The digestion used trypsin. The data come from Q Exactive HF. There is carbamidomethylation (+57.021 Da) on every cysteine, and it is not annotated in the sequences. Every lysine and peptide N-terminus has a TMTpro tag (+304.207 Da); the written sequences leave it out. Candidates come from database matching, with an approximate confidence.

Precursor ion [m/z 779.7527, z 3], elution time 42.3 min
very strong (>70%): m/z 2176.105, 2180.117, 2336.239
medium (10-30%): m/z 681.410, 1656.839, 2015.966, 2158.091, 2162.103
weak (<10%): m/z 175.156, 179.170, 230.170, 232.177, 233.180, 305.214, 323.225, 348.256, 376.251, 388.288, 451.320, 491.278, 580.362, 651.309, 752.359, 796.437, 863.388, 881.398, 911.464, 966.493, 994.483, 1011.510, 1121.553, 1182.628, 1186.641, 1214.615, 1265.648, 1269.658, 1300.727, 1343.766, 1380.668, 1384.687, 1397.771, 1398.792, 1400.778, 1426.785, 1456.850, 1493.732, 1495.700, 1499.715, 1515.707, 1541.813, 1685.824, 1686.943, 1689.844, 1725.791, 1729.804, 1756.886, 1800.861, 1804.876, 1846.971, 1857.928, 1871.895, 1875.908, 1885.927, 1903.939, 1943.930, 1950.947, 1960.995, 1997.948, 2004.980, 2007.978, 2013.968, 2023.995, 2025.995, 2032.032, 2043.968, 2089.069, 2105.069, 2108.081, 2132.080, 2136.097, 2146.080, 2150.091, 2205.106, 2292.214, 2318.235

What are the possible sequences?
ADCETLKDDTEK (prob. 0.98)

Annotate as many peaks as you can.
305.21 [whole tag], 348.26 [a1], 376.25 [b1], 451.32 [y1], 491.28 [b2], 580.36 [y2], 651.31 [b3], 681.41 [y3], 796.44 [y4], 863.39 [b5-H2O], 881.40 [b5], 911.46 [y5], 966.49 [a6], 994.48 [b6], 1343.77 [y6], 1398.79 [a7], 1426.79 [b7], 1456.85 [y7], 1541.81 [b8], 1656.84 [b9], 1686.94 [y9], 1846.97 [y10]

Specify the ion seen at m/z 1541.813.
The identity of the m/z 1541.813 peak is b8: the first 8 residues (ADCETLKD), charge 1+.

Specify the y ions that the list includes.
y1, y2, y3, y4, y5, y6, y7, y9 and y10.

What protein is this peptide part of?
Band 4.1-like protein 5 (Epb41l5, Q5FVG2), residues 496 to 507.